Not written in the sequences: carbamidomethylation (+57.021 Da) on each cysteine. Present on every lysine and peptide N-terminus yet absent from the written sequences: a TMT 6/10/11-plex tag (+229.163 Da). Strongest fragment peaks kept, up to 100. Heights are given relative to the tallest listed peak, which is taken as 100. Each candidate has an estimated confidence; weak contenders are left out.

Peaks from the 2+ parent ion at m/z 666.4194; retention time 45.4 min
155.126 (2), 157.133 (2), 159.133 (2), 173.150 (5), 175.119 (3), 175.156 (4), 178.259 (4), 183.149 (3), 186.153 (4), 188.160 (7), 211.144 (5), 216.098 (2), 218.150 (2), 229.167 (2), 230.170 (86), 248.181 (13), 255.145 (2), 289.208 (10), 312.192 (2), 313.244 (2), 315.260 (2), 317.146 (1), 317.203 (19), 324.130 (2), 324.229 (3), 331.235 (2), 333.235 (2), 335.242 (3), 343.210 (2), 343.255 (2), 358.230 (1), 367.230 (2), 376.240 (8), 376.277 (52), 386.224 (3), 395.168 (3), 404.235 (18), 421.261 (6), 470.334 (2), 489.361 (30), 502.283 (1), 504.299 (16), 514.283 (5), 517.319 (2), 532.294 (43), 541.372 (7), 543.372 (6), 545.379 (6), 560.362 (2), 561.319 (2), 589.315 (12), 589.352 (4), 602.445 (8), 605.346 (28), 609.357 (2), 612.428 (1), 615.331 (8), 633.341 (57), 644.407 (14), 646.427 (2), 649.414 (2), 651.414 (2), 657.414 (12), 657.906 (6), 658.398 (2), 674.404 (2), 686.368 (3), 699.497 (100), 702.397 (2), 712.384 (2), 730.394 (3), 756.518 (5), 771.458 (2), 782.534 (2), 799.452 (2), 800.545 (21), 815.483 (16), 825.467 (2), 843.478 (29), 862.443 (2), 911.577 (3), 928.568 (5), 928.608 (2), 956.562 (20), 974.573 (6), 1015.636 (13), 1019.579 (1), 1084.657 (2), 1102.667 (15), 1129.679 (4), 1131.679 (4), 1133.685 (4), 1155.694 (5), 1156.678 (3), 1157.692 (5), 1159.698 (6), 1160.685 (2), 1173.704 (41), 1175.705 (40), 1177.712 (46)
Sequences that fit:
1. SSQTPLLK 99%
Mods: only the fixed ones
Elemental formula: C54[13C]8H108N12[15N]2O17
Calculated monoisotopic mass: 1330.8226 Da
Mass error: +1.2 ppm
Bond coverage: 7 of 7
From protein: Receptor expression-enhancing protein (Reep6, A0A9J7G3G6)
Protein positions: 202-209
Protein's organism: Cricetulus griseus
Precursor neutral mass: 1330.824 Da
Stretches of unproven order: none
Interpreted peaks: 183.149 int(PL-CO) | 211.144 int(PL) | 216.098 int(SQ) | 230.170 cleaved tag | 289.208 a1 | 312.192 int(TPL) | 317.146 int(SQT) | 317.203 b1 | 324.229 int(PLL) | 376.240 a2 | 376.277 y1 | 386.224 b2-H2O | 404.235 b2 | 489.361 y2 | 504.299 a3 | 514.283 b3-H2O | 532.294 b3 | 602.445 y3 | 605.346 a4 | 615.331 b4-H2O | 633.341 b4 | 657.414 prec-H2O^2 | 657.906 prec-NH3^2 | 699.497 y4 | 702.397 a5 | 712.384 b5-H2O | 730.394 b5 | 782.534 y5-H2O | 800.545 y5 | 815.483 a6 | 825.467 b6-H2O | 843.478 b6 | 911.577 y6-NH3 | 928.568 a7 | 928.608 y6 | 956.562 b7 | 1015.636 y7

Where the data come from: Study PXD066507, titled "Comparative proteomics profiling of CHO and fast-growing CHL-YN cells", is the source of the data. The sample analysed here came from Cricetulus griseus. Experimental condition: tmt channels: CHO-K1-IgG cells, CHL-YN-IgG cells, lung tissue (triplicates); fraction: 12. Enzymatic digestion was performed using trypsin. Setup: Orbitrap Fusion Lumos, HCD.